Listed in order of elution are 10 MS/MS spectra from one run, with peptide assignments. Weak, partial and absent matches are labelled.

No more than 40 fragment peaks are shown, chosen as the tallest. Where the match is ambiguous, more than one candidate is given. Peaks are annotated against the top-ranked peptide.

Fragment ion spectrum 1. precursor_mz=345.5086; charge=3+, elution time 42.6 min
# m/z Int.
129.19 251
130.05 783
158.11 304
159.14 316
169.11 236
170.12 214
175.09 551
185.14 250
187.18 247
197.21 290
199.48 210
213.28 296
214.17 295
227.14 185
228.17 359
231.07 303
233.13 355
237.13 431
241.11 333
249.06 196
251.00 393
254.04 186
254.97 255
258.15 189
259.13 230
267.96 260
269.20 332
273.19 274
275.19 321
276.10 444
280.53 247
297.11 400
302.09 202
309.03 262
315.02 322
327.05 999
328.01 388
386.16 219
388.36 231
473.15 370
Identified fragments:
ion	m/z
y1	175.09
y2	276.10
y4++	267.96
b2	258.15
b3	315.02
b4++	251.00
imm. W	159.14
Call: TRGWEETR - possible

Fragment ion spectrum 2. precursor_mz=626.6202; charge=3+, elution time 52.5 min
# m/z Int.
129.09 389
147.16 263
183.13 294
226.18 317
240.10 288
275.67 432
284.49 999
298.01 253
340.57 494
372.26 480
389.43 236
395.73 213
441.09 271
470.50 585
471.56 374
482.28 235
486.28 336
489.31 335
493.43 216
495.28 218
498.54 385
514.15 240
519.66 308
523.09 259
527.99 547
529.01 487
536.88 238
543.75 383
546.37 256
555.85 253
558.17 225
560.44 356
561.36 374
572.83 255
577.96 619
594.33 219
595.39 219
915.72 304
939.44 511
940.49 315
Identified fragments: -
Call: not identified

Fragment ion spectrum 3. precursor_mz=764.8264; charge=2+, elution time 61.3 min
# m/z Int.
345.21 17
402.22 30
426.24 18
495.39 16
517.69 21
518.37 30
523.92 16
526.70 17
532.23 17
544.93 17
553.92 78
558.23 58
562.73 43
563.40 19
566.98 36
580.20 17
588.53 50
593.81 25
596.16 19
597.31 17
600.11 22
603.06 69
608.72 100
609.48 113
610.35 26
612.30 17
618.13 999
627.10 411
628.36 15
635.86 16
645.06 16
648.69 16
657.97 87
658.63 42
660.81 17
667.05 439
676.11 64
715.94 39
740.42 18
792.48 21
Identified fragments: -
Call: unassigned

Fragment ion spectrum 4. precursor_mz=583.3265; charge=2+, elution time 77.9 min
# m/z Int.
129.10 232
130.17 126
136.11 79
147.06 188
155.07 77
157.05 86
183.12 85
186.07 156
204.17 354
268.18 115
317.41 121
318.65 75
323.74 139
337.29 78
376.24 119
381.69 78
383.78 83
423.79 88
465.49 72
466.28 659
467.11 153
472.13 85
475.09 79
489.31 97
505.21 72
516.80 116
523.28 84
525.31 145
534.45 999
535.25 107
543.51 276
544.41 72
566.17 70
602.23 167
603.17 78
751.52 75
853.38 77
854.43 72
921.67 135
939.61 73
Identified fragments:
ion	m/z
y1	147.06
y2	204.17
y3	317.41
y6	602.23
b6++	381.69
y2-H2O	186.07
b4-H3PO4	466.28
b7-H3PO4	751.52
b7-H3PO4++	376.24
b9-H3PO4	921.67
a1 or y1-H2O	129.10
prec-H3PO4++	534.45
b4-H3PO4 isotope	467.11
y6 isotope	603.17
Call: RILT[Phospho]PTSLGK - confident
Monoisotopic mass: 1164.6268 Da | Mass error: +10.0 ppm | From protein: Na(+)/H(+) antiporter (NHA1, Q99271) | Residues: 762-771

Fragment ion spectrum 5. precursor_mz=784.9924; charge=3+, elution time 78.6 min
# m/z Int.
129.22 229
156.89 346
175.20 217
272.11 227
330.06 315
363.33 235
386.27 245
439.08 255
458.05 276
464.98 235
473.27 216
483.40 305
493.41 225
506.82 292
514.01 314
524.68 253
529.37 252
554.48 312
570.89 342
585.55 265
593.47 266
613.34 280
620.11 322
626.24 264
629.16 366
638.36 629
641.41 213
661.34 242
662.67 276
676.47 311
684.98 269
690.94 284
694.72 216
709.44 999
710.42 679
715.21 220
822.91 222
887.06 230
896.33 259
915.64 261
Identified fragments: -
Call: unassigned

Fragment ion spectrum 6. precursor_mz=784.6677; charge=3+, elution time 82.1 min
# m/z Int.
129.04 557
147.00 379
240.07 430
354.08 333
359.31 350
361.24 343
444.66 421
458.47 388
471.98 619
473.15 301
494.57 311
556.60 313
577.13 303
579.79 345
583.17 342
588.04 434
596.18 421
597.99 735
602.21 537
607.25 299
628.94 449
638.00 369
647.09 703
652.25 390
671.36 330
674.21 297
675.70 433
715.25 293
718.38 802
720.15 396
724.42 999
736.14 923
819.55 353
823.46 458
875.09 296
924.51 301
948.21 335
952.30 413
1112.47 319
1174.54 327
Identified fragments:
ion	m/z
y3	361.24
y5	577.13
y6	724.42
y7	823.46
y8	952.30
y12++	718.38
b11-H3PO4++	588.04
Call: VPS[Phospho]HEEASPEEQEVFSEEGR - possible; else VPSHEEAS[Phospho]PEEQEVFSEEGR - unlikely
From protein: SMY2 homolog 2 (SYH1, Q02875) | Residues: 325-344

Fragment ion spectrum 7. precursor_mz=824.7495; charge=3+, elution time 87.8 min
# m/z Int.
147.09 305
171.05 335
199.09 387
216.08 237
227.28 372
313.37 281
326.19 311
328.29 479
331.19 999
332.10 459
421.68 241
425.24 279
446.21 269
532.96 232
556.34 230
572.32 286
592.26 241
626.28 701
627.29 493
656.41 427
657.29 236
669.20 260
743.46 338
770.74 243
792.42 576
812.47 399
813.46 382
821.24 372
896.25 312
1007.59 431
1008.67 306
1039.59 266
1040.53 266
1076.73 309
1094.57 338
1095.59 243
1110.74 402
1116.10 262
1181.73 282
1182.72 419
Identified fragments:
ion	m/z
y1	147.09
y2	328.29
y21+++	770.74
b9	1007.59
b10	1094.57
y9-H3PO4	1039.59
y10-H3PO4	1110.74
y11-H3PO4	1181.73
y16-H3PO4++ or b7	821.24
prec-H3PO4+++	792.42
b10 isotope	1095.59
Call: YRTEALSGESVAAESIRPNLT[Phospho]K - possible; else YRTEALSGESVAAES[Phospho]IRPNLTK - possible
From protein: Cell division control protein 11 (CDC11, P32458) | Residues: 291-312

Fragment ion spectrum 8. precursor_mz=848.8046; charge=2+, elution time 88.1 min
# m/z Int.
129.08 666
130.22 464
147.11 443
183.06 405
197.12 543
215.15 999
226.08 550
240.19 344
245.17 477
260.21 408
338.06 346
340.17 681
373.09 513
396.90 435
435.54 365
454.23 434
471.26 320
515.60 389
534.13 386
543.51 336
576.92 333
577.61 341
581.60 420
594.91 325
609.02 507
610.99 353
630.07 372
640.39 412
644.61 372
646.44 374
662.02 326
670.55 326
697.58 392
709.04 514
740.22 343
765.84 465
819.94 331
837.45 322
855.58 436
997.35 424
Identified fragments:
ion	m/z
y1	147.11
y2	260.21
y1-H2O	129.08
b3-H2O	340.17
a2	215.15
Call: EIDEQES[Phospho]S[Phospho]DDELK - likely

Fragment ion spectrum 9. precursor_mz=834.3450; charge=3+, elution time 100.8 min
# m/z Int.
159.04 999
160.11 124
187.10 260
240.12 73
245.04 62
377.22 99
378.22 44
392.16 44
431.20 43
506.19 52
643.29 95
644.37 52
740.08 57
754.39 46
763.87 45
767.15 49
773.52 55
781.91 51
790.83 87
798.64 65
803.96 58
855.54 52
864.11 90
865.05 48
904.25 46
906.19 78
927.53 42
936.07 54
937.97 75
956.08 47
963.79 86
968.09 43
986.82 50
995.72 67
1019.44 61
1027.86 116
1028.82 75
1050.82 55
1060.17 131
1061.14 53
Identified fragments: -
Call: no confident match

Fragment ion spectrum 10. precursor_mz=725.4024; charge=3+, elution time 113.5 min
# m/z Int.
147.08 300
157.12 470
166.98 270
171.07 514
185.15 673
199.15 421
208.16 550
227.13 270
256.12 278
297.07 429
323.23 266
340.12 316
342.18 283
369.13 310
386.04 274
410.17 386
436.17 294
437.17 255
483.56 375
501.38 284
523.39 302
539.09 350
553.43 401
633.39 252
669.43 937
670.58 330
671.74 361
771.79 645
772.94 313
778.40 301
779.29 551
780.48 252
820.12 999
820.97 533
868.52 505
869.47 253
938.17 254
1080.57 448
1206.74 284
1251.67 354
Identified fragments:
ion	m/z
y1	147.08
y4	501.38
y6	669.43
y14++	771.79
y15++	820.12
y16++	868.52
b2	185.15
b6	633.39
b2-H2O	166.98
a2	157.12
y6 isotope	670.58
Call: IASS[Phospho]PPPLIHNQAVPAQLLK - likely; else IAS[Phospho]SPPPLIHNQAVPAQLLK - unlikely
From protein: Peflin (PEF1, P53238) | Residues: 124-143

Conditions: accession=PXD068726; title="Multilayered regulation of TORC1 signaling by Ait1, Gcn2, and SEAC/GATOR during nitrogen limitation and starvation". In terms of species, the sample is from Saccharomyces cerevisiae. Digestion was done with trypsin. Source instrument: Orbitrap Fusion Lumos. Low-resolution MS/MS; allow 0.5 m/z on fragment masses.